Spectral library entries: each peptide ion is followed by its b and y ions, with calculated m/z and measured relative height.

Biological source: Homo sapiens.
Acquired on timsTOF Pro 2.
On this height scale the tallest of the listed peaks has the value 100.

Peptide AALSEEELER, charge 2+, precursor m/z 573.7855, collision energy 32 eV
304.162 12 y2
343.198 3 b4
417.246 23 y3
472.240 6 b5
546.288 25 y4
601.283 12 b6
675.331 56 y5
804.373 39 y6
891.405 100 y7
1004.490 10 y8
1075.527 10 y9

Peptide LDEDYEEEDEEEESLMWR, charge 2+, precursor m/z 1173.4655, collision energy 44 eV
473.188 63 b4
492.239 100 y3
605.323 17 y4
636.251 89 b5
821.397 68 y6
1079.483 44 y8
1138.406 73 b9
1452.595 16 y11

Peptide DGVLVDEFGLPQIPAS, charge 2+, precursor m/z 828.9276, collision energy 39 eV
272.124 48 b3
274.140 100 y3
385.208 26 b4
387.224 66 y4
484.277 49 b5
599.304 17 b6
612.335 78 y6
728.346 31 b7
875.415 40 b8
932.436 60 b9
1045.520 29 b10

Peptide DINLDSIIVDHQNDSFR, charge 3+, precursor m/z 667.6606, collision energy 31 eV
229.118 68 b2
343.161 53 b3
409.219 65 y3
452.207 44 y7 2+
456.245 33 b4
509.720 70 y8 2+
524.246 22 y4
559.255 69 y9 2+
571.272 22 b5
615.797 92 y10 2+
618.317 61 b11 2+
638.289 66 y5
658.304 30 b6
672.339 26 y11 2+
682.346 32 b12 2+
715.855 62 y12 2+
766.348 43 y6
771.388 22 b7
773.368 100 y13 2+
829.910 76 y14 2+
886.932 78 y15 2+
903.407 26 y7
1018.434 24 y8
1117.502 51 y9
1230.586 12 y10

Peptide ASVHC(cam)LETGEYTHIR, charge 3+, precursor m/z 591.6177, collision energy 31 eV
263.658 24 y4 2+
288.203 9 y2
345.190 45 y5 2+
395.204 29 b4
399.184 22 b7 2+
409.711 5 y6 2+
425.262 29 y3
438.222 24 y7 2+
449.708 18 b8 2+
478.219 10 b9 2+
488.746 20 y8 2+
526.310 100 y4
542.740 20 b10 2+
553.267 5 y9 2+
555.234 41 b5
609.809 21 y10 2+
668.318 29 b6
674.796 18 b12 2+
689.373 79 y5
689.825 26 y11 2+
758.354 55 y12 2+
797.361 26 b7
799.867 9 b14 2+
807.888 15 y13 2+
818.416 10 y6
851.404 21 y14 2+
875.437 14 y7
955.430 11 b9
976.485 8 y8
1084.473 18 b10
1105.527 8 y9

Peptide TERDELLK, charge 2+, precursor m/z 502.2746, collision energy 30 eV
231.098 15 b2
260.197 23 y2
373.281 10 y3
387.199 4 b3
502.226 9 b4
502.324 12 y4
617.350 18 y5
631.268 100 b5
744.352 70 b6
857.436 51 b7

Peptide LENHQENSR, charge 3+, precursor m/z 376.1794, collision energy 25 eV
243.134 12 b2
262.151 30 y2
376.194 35 y3
385.681 49 y6 2+
442.702 51 y7 2+
505.237 61 y4
507.223 30 y8 2+
633.295 100 y5
770.354 26 y6

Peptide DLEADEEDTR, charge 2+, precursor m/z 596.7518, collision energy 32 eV
229.118 32 b2
276.167 46 y2
358.161 81 b3
391.194 33 y3
429.198 52 b4
520.236 75 y4
544.225 8 b5
649.279 59 y5
764.306 52 y6
835.343 100 y7
964.385 80 y8

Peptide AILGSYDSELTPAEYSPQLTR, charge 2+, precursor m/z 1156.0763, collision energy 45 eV
389.251 80 y3
517.309 40 y4
701.394 53 y6
720.356 100 b7
936.431 14 b9
993.500 76 y8
1049.515 16 b10
1161.590 34 y10